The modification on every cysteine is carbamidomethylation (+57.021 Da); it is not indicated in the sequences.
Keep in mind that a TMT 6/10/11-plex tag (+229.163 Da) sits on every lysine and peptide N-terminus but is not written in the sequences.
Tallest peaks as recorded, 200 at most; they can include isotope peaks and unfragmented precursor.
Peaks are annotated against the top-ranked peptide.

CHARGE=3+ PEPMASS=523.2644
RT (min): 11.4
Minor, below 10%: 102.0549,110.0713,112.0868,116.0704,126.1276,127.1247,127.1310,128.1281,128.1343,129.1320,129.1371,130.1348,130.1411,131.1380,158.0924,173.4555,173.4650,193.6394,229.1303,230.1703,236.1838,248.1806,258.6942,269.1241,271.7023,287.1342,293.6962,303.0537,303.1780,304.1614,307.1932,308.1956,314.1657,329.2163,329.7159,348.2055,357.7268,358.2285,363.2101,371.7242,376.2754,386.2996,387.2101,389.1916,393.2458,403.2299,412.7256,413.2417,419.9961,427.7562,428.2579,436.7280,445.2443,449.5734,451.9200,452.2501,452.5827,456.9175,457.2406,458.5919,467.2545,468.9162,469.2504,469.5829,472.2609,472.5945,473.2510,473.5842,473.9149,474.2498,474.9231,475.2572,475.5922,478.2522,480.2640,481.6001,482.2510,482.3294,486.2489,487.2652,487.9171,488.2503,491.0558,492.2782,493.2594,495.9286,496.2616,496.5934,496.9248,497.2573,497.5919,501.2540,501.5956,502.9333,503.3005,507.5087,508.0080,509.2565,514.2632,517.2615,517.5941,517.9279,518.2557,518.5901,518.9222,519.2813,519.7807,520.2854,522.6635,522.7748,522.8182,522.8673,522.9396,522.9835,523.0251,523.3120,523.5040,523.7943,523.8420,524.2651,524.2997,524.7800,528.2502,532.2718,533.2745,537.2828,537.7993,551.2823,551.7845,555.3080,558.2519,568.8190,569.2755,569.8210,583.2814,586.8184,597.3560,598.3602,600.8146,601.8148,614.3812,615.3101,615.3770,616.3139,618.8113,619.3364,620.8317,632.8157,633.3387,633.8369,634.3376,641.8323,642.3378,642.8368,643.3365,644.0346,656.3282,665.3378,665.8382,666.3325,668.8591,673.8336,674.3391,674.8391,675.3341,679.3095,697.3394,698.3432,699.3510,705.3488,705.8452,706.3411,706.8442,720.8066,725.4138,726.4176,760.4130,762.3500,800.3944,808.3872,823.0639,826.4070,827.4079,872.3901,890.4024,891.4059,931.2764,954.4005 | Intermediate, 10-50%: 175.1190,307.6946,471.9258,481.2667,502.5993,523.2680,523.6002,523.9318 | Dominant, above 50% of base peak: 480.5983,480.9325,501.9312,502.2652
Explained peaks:
102.0549	Imm-E
112.0868	Imm-R-NH3
126.1276	reporter
127.1247	reporter
127.1310	reporter
128.1281	reporter
128.1343	reporter
129.1320	reporter
129.1371	reporter
130.1348	reporter
130.1411	reporter
131.1380	reporter
158.0924	y(1)-NH3+
175.1190	y(1)+
193.6394	b(1)++
230.1703	cleaved tag
287.1342	y(2)-NH3+
304.1614	y(2)+
307.6946	b(3)++
308.1956	b(3)++ isotope
363.2101	b(4)-NH3++
371.7242	b(4)++
403.2299	y(3)+
436.7280	b(5)-NH3++
445.2443	b(5)++
482.3294	b(2)-NH3+
501.9312	precursor-CH4SO+++
502.2652	precursor-CH4SO+++ isotope
502.5993	precursor-CH4SO+++ 2nd isotope
502.9333	precursor-CH4SO+++ 3rd isotope
514.2632	y(4)-H2O+
517.2615	precursor-H2O+++
517.5941	precursor-H2O+++ isotope
523.2680	precursor+++
523.6002	precursor+++ isotope
523.9318	precursor+++ 2nd isotope
524.2651	precursor+++ 3rd isotope
532.2718	y(4)+
533.2745	y(4)+ isotope
583.2814	b(7)++
597.3560	b(3)-NH3+
598.3602	b(3)-NH3+ isotope
614.3812	b(3)+
615.3101	y(5)-CH4SO+
616.3139	y(5)-CH4SO+ isotope
632.8157	b(8)++
679.3095	y(5)+
697.3394	b(9)++
725.4138	b(4)-NH3+
726.4176	b(4)-NH3+ isotope
762.3500	y(6)-CH4SO+
890.4024	y(7)-CH4SO+
891.4059	y(7)-CH4SO+ isotope
954.4005	y(7)+
Interpretation: RLDQM[Oxidation]M[Oxidation]EVER (0.99)
Theoretical neutral mass: 1566.7697 Da
Error: +1.1 ppm
Matched intensity: 49%
Bond coverage: 8 of 9
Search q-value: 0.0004
From protein: Cilia- and flagella-associated protein 45 (CFAP45, Q9UL16)
Organism: Homo sapiens
Neutral mass: 1566.771 Da

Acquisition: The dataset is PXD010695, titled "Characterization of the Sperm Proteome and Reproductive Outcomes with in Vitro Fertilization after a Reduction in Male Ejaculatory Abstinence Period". Species sampled: Homo sapiens. The study asks why semen from a short ejaculatory abstinence gives better sperm quality and IVF outcomes. Normal men gave a semen sample after 3–7 days of abstinence and a second one after 1–3 hours, and sperm proteomes and protein lysine modifications were compared between the two abstinence periods. Recorded for this sample: material: sperm from semen; clinical group: normal. Proteolysis: trypsin. Instrument = Orbitrap Fusion; fragmentation = HCD.